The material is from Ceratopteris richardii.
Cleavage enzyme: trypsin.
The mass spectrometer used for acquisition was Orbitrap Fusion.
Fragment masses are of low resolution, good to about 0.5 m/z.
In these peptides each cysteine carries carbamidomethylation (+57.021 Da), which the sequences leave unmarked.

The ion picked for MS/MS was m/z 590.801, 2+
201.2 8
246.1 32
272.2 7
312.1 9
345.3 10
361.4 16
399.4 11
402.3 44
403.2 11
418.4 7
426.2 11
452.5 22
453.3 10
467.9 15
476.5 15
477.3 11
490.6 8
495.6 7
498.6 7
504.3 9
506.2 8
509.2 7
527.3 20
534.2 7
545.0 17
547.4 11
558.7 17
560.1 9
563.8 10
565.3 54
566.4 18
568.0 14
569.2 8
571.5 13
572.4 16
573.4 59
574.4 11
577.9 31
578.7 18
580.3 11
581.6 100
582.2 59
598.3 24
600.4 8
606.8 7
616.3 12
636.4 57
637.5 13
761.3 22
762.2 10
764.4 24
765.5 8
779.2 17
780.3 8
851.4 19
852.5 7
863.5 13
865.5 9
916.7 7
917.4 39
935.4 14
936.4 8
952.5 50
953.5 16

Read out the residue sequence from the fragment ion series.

The neutral mass is 1179.587 Da for the 2+ precursor at m/z 590.801.

y series, reading in from the C-terminus, initial value water plus a proton (19.018):
y2 246.1: +227.1 = maybe A + R, or K/Q + V, or L/I + N; order not shown
y3 345.3: +99.2 = V
y4 402.3: +57.0 = G
y5 565.3: +163.0 = Y
y6 636.4: +71.1 = A
y7 764.4: +128.0 = K/Q
y8 851.4: +87.0 = S
y9 952.5: +101.1 = T
The last y ion falls 228.1 short of MH+, which corresponds to maybe D + L/I, or E + V, or M + P, or N + N; order not shown

b ions read from the N-terminal end; the starting point is a proton (1.007):
b ion 616.3: +615.3 = residues left unassigned
b ion 779.2: +162.9 = Y
b ion 935.4: +156.2 = maybe R, or G + V; order not shown
Final b -> MH+ less water: 227.2 = maybe A + R, or K/Q + V, or L/I + N; order not shown

These singly charged ions give only part of the sequence: <228.1>TS(K/Q)AYGV<227.1>.

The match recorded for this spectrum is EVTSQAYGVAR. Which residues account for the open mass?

- EV: calculated 228.111, observed 228.1
- AR: calculated 227.138, observed 227.1
Its calculated mass is 1179.588 Da, and the precursor gives 1179.587.

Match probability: 99%
Fragment ions: a2 201.2; y2 246.1; b3-18 312.1; y3 345.3; y4 402.3; y4 M+1 403.2; y8^2 426.2; b5-18 527.3; y5 565.3; y5 M+1 566.4; p-18^2 581.6; b6-18 598.3; b6 616.3; y6 636.4; y6 M+1 637.5; b7-18 761.3; b7-18 M+1 762.2; y7 764.4; y7 M+1 765.5; b7 779.2; b7 M+1 780.3; y8 851.4; y8 M+1 852.5; b9-18 917.4; b9 935.4; b9 M+1 936.4; y9 952.5; y9 M+1 953.5